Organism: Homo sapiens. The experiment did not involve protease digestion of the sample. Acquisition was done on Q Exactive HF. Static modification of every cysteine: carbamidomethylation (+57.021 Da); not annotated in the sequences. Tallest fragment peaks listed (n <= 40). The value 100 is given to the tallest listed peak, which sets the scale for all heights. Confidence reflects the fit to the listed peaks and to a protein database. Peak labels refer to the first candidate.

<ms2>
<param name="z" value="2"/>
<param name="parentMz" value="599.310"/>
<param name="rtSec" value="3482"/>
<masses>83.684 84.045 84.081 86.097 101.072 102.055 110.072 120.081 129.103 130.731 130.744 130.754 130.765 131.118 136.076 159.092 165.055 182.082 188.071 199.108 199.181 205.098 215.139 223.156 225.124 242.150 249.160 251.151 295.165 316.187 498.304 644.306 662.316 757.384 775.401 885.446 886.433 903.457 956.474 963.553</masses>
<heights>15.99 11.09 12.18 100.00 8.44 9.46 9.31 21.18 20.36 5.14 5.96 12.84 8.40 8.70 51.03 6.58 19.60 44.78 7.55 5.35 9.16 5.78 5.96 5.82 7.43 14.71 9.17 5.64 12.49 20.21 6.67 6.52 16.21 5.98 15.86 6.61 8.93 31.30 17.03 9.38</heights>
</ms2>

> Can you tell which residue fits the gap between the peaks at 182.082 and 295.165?
A gap of 113.083 fits leucine or isoleucine (L/I), residue mass 113.084.

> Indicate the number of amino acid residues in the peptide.
Its length is 9 residues.

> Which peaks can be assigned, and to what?
y1 +Y 182.082, y2 +L 295.165, y7 956.474, b2 +IQ 242.150, b4 +KQ 498.304, b7 +FEE 903.457, b2-NH3 225.124, b6-NH3 757.384, b7-H2O 885.446, b7-NH3 886.433, immonium E-H2O 84.045, immonium K-NH3 84.081, immonium L/I 86.097, immonium Q 101.072, immonium E 102.055, immonium F 120.081, immonium Y 136.076

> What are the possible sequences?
{"IQKQFEELY": "99%"}

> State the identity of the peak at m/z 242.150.
The ion at m/z 242.150 is b2, corresponding to the first 2 residues (IQ), charge 1+.

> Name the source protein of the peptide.
Condensin-2 complex subunit G2 (NCAPG2, Q86XI2), residues 374 to 382.